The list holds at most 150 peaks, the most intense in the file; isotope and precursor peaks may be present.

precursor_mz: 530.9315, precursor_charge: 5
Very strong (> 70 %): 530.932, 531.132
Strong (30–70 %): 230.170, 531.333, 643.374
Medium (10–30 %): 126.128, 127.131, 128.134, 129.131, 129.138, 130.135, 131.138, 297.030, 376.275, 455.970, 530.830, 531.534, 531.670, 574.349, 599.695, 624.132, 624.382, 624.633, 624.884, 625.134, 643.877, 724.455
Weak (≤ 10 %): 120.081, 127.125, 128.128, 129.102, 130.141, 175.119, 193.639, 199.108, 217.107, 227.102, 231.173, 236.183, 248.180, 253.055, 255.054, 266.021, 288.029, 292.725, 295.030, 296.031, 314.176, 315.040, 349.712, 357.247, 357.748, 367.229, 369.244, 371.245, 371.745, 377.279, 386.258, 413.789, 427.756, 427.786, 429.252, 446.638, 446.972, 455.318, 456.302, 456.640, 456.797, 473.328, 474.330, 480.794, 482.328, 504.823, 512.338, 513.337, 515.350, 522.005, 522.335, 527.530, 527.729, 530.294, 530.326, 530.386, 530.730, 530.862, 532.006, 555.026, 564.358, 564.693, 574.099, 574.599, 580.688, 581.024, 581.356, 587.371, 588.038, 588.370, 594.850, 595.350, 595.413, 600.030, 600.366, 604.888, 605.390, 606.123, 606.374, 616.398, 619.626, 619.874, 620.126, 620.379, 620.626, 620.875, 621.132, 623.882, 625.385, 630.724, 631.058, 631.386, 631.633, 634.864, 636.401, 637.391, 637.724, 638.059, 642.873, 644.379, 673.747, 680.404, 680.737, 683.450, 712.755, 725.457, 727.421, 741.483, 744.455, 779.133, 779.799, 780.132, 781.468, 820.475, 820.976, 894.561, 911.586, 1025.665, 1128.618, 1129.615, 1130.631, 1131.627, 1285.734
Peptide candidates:
1. (+229.16)-RLLELGPK(+229.16)PEVAQQTRK(+229.16) - high, 99%
Modifications: a TMT 6/10/11-plex tag on the N-terminus, a TMT 6/10/11-plex tag on K8 and a TMT 6/10/11-plex tag on K17
Monoisotopic mass: 2649.6262 Da
Error: -1.9 ppm
Matched intensity: 64%
Protein: Coatomer subunit alpha (COPA, P53621)
Residues: 1127-1143
Annotation: parent^5 13C (531.132), parent^5 (530.932), parent^5 13C2 (531.333), cleaved tag (230.170), y(9)^2 (643.374), reporter ion (129.138), reporter ion (131.138), y(12)^3 (599.695), y(9)^2 13C (643.877), reporter ion (127.131), y(1) (376.275), b(8)^3 (455.970), reporter ion (130.135), reporter ion (128.134), reporter ion (129.131), b(4)-NH3 (724.455), reporter ion (126.128), parent^5 13C3 (531.534), b(8)^3 13C (456.302), reporter ion (128.128), reporter ion (130.141), y(12)^3 13C (600.030), b(4)^2 (371.245), b(2)-NH3 (482.328), y(13)^3 (637.391), y(11)^3 (580.688), y(13)^3 13C (637.724), b(11)^3 13C (564.693), b(3)-NH3 (595.413), b(12)^3 (588.038), y(3)-NH3 (616.398), b(12)^3 13C (588.370), y(11)^3 13C (581.024), reporter ion (127.125), b(11)^3 (564.358), y(9)^2 13C2 (644.379), b(6) (911.586), b(4) (741.483), b(4)-NH3 13C (725.457), y(12)^3 13C2 (600.366), b(8)^3 13C2 (456.640), parent-NH3^5 (527.530), b(4)^2 13C (371.745), y(8)^2 (594.850), y(9) (1285.734), y(11)^3 13C2 (581.356), y(13)^3 13C2 (638.059), b(13)^3 (630.724), y(14)^3 13C (680.737), b(1)^2 (193.639), b(13)^3 13C (631.058), b(8)^2 (683.450), y(9)^3 (429.252), b(5)^2 (427.786), internal GPK(+229.16) (512.338), y(8)^2 13C (595.350), y(9)-NH3^2 (634.864), y(2)-NH3 (515.350), y(14)^3 (680.404), b(7)^2 (504.823), y(1) 13C (377.279), y(4)-NH3 (744.455), b(6)-NH3 (894.561), cleaved tag 13C (231.173), parent-NH3^5 13C (527.729), y(6)^2 (480.794)

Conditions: The sample was taken from Homo sapiens. Conditions of this sample: material: lung tissue; clinical group: never-smoker lung adenocarcinoma without EGFR or ALK alteration; extract: tryptic peptides, high-pH reversed-phase fraction, global proteome; fraction: 24. The proteins were cleaved with trypsin. Acquired on Q Exactive with HCD.